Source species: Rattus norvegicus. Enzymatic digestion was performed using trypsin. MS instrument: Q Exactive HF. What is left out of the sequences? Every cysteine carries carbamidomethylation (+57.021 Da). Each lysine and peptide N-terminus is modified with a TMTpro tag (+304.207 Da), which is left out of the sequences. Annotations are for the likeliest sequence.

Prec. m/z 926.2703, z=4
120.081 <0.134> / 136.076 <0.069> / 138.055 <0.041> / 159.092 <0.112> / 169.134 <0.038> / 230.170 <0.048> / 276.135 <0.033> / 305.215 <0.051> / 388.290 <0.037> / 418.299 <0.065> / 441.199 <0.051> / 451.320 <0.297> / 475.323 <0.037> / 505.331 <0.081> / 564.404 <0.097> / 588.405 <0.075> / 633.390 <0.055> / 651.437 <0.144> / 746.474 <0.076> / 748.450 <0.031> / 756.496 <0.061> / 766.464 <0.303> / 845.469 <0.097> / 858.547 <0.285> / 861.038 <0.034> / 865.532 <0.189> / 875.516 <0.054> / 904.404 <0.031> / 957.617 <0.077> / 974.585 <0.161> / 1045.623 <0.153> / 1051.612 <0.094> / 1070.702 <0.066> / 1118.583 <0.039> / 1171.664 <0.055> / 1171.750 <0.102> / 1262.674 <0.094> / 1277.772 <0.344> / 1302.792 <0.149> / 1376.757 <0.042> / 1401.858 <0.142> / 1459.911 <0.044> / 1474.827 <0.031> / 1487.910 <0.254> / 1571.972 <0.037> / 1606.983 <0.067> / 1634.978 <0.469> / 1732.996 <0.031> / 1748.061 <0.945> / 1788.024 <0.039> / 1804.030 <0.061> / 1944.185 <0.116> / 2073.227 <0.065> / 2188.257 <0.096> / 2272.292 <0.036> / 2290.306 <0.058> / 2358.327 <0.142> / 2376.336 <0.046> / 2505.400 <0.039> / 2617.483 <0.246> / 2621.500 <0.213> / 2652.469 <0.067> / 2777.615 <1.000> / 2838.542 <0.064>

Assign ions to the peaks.
120.081 imm F, 159.092 imm W, 276.135 int(FQ), 305.215 intact tag, 418.299 b1, 441.199 int(PVED), 451.320 y1, 505.331 b2, 564.404 y2, 651.437 y3, 748.450 y4-18, 766.464 y4, 845.469 b5, 865.532 y5, 1051.612 y6, 1277.772 b6, 1459.911 a8, 1487.910 b8, 1606.983 a9, 1634.978 b9, 1748.061 b10, 1944.185 b12, 2073.227 b13, 2188.257 b14, 2272.292 b15-17, 2358.327 b16-18, 2376.336 b16, 2505.400 b17-18

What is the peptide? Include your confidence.
LSPQDKPIFLPVEDTSFQWVDSLK
Estimated probability: 98%

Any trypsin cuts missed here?
None were missed.